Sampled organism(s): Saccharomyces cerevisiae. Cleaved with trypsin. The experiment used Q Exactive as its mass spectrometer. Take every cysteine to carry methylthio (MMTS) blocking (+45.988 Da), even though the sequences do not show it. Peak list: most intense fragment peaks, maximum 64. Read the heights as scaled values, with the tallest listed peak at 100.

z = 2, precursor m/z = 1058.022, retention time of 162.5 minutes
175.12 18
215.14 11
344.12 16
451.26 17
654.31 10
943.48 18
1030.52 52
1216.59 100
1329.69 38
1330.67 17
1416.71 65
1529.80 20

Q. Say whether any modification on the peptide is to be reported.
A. No, none.

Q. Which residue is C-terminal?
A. R = arginine.

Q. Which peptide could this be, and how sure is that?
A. LENNDLSLWSTYLDYIR
How sure: 99%

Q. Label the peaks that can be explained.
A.
- y1, 175.12
- a2, 215.14
- int NND, 344.12
- y3, 451.26
- y7, 943.48
- y8, 1030.52
- y9, 1216.59
- y10, 1329.69
- y11, 1416.71
- y12, 1529.80

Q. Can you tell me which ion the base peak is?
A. For m/z 1216.59, the assignment is y9: the last 9 residues (WSTYLDYIR), charge 1+.

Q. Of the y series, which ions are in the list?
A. y1, y3, y7, y8, y9, y10, y11 and y12.

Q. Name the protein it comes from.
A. mRNA 3'-end-processing protein RNA14 (RNA14, P25298), residues 107 to 123.